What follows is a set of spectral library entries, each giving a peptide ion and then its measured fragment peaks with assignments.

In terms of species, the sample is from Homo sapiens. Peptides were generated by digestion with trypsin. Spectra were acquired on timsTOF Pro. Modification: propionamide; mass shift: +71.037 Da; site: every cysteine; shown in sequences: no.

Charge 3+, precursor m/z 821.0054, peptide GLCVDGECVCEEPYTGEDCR
304.097 3 int EC
339.205 6
345.157 4 b_3
345.167 2
349.166 5 y_2
349.180 1
403.163 1 int ECV
433.141 11 int CEE
444.233 2 b_4
461.190 2
464.193 3 y_3
470.187 2
472.190 2
497.208 3 y_8-H2O++
511.258 2
532.208 3 int VCEE
559.256 5 b_5
575.214 2
593.233 3 y_4
608.755 1
622.272 2
640.297 3
650.258 23 y_5
678.262 2
706.255 6
717.325 3 a_7
743.311 2
745.321 10 b_7
749.258 3
751.307 20 y_6
772.318 2
776.291 2
814.344 3
848.328 4
858.841 2 y_13++
891.372 1 a_8
892.314 2
913.404 4
914.365 8 y_7
919.359 5 b_8
919.382 2
979.356 1
994.408 2
1000.375 2 y_16-H2O++
1007.344 4
1011.422 100 y_8
1018.434 13 b_9
1140.462 13 y_9
1192.479 2 b_10
1216.500 2
1269.508 4 y_10
1293.500 1
1321.512 3 b_11
1425.537 4 y_11-H2O
1443.544 14
1443.551 4 y_11
1450.560 12 b_12
1697.668 2
1717.674 5
1902.717 2 y_15
2017.765 4 y_16
2116.829 5 y_17
2272.870 2 y_18-H2O
2445.999 2
Confidence: 99%

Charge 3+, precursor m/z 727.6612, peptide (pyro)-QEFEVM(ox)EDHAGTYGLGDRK
277.119 20
324.176 5
376.156 5 int EVM(ox)
376.188 5 int FEV
388.151 25 b_3
418.241 6 y_3
475.266 25 y_4
485.104 5
500.605 6
506.598 8
511.656 5
517.195 16 b_4
529.172 5 int M(ox)EDH
544.728 5
554.227 6
586.338 5
586.932 5
588.263 6
588.350 5 y_5
592.945 18
598.263 6
617.263 6
635.956 10
636.308 6 y_12-H2O++
639.236 6
645.365 14 y_6
647.634 15 y_17+++
655.696 5
659.299 11
660.677 5
670.840 6
675.272 7
686.561 7
690.847 5
702.806 13
709.954 5
711.344 6
713.321 5
724.845 6
761.273 6
788.854 7
801.391 13
808.438 7 y_7
809.426 15
822.358 8
832.892 20 y_15++
834.399 10
838.406 7
888.406 10 y_16-H2O++
910.491 6
966.496 17 y_9
1020.433 8
1231.538 20
1289.630 25 y_12
1373.530 5 b_12
1394.602 15
1410.579 8
1418.665 43 y_13
1501.698 13 y_14-CH4SO
1565.703 100 y_14
1665.779 36
1794.804 21
2116.943 11
2179.960 58
Confidence: 99%

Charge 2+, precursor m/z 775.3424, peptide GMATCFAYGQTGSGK
260.111 4 b_3
322.119 4
322.128 5
326.146 5
361.158 21 b_4
363.115 5
379.142 5
395.148 5
414.196 4
428.212 8
434.169 5
449.238 18 y_5
478.208 7
494.210 7 int ATCF
517.197 17 b_5-H2O
520.199 4
533.221 10
535.202 6 b_5
536.205 7
537.253 5
538.247 7
556.225 6 int CFAY
560.279 8
577.246 12
577.297 14 y_6
579.261 7
615.268 5
617.284 5 y_7-NH3
625.314 8
634.315 83 y_7
636.785 7 y_12-H2O++
645.789 16 y_12++
646.306 10
649.212 5
664.261 11 b_6-H2O
672.808 4 y_13-NH3++
681.319 8 y_13++
682.264 9 b_6
722.399 6
725.314 10 a_7
729.307 5
735.300 10 b_7-H2O
753.317 16 b_7
753.358 6
766.334 9 prec-H2O++
767.345 14
779.417 5
797.379 66 y_8
851.383 8 y_9-NH3
852.453 5
868.419 89 y_9
898.359 5 b_8-H2O
965.484 16
998.476 4 y_10-NH3
1015.481 100 y_10
1017.531 5
1022.497 12
1023.505 21
1121.571 7
1189.528 73 y_11
1290.578 33 y_12
1345.589 5
1475.636 10 y_14-NH3
1549.687 23 prec
Confidence: 99%